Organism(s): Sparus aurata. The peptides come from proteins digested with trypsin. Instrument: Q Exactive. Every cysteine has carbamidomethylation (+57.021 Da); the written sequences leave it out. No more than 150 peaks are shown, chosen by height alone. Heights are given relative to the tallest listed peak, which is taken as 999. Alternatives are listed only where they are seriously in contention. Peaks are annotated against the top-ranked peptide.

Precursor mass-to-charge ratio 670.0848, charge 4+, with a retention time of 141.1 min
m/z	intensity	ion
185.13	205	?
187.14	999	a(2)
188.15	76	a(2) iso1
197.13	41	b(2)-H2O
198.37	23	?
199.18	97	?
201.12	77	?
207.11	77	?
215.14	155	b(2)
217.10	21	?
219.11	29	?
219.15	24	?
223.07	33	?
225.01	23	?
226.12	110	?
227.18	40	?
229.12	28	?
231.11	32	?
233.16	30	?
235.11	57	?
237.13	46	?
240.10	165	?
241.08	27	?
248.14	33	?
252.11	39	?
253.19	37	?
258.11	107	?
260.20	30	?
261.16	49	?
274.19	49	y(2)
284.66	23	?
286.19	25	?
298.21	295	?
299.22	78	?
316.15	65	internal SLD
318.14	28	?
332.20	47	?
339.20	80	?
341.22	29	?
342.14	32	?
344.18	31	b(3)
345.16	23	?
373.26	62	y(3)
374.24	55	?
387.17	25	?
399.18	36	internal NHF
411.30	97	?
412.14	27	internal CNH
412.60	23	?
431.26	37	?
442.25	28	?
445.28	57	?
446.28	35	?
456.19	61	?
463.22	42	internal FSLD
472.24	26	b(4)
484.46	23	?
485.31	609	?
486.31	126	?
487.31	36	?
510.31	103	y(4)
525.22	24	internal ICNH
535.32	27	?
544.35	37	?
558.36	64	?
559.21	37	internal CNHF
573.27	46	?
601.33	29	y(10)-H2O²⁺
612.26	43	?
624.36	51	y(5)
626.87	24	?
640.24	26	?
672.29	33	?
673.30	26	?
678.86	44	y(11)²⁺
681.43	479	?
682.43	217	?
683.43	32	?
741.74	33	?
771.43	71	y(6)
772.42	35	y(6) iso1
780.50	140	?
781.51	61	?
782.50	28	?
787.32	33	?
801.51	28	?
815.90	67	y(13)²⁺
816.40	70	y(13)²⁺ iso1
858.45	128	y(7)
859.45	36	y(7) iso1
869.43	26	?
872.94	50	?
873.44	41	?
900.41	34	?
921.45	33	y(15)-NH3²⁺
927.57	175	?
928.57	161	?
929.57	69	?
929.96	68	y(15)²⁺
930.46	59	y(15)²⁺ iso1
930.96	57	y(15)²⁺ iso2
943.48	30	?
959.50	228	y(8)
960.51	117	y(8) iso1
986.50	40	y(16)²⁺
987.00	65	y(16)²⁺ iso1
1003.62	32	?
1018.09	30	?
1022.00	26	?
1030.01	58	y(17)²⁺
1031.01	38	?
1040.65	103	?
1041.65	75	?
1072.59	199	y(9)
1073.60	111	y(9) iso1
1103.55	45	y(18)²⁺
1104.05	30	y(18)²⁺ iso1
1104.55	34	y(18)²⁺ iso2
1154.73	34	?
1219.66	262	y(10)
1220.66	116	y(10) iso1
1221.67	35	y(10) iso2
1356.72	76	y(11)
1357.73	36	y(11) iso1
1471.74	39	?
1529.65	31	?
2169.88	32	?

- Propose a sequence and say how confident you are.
  TIEQFSLDICNHFLTSFNHVVR
Assignment confidence: 0.99

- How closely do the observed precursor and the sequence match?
  The calculated m/z equals 670.0852; accordingly, the error equals -0.7 ppm.

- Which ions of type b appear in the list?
  b2, b3 and b4.